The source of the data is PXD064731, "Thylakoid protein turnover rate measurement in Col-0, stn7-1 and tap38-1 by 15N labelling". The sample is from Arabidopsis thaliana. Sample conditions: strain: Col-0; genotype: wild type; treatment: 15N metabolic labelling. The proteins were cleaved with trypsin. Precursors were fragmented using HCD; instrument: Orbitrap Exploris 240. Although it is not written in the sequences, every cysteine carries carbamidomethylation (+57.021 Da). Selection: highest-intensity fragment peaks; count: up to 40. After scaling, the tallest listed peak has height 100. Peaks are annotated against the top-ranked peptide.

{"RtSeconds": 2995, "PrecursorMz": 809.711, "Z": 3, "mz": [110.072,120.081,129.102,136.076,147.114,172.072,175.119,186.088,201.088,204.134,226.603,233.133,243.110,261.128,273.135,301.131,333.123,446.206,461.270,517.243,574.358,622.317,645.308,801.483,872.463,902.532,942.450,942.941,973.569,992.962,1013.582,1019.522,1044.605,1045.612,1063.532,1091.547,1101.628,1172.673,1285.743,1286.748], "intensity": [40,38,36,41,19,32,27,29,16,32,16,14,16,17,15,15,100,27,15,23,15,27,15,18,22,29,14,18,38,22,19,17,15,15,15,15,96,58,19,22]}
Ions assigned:
| m/z | ion |
|---|---|
| 110.072 | imm(H) |
| 120.081 | imm(F) |
| 172.072 | b2 |
| 175.119 | y1 |
| 243.110 | b3 |
| 622.317 | y6 |
| 872.463 | y8 |
| 942.450 | y18 2+ |
| 992.962 | y19 2+ |
| 1019.522 | y9 |
Putative IDs:
1) GNAEATGDFSGMAQAFHISSTTAR (90%)
PTMs: none; Elemental formula: C101H155N31O37S; Monoisotopic mass: 2426.0921 Da; Intensity explained: 24%; Backbone bonds with an ion: 8 of 23; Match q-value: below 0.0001